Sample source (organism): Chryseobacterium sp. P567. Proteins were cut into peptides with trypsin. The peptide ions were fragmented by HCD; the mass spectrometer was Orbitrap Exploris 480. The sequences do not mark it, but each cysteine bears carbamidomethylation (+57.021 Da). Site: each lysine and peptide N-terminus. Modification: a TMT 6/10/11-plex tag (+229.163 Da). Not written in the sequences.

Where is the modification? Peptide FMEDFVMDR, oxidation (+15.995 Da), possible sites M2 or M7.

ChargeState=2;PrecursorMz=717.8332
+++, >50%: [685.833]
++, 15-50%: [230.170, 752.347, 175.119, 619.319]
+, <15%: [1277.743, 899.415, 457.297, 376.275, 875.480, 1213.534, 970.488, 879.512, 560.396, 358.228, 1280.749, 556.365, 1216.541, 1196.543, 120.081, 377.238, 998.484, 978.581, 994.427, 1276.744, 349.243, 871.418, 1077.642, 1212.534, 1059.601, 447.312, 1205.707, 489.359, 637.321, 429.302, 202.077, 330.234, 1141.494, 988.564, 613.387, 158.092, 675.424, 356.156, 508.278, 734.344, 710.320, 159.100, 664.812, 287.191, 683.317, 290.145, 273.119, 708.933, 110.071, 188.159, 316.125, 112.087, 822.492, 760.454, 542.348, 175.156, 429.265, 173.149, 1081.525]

Looking at b4 at 752.347, b5 at 899.415 and b6 at 998.484, the match is with M7, not with M2. Site assignment: M7 (FMEDFVM[Oxidation]DR).

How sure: secure, 99%
Assignments: [(175.119, "y1"), (290.145, "y2"), (683.317, "y5"), (377.238, "b1"), (508.278, "b2"), (637.321, "b3"), (752.347, "b4"), (899.415, "b5"), (998.484, "b6"), (158.092, "y1-NH3"), (273.119, "y2-NH3"), (619.319, "y5-CH4SO"), (994.427, "y8-CH4SO"), (734.344, "b4-H2O"), (1081.525, "b7-CH4SO"), (1196.543, "b8-CH4SO"), (349.243, "a1"), (871.418, "a5"), (970.488, "a6"), (685.833, "prec-CH4SO++"), (112.087, "imm R-NH3"), (120.081, "imm F"), (230.170, "whole tag")]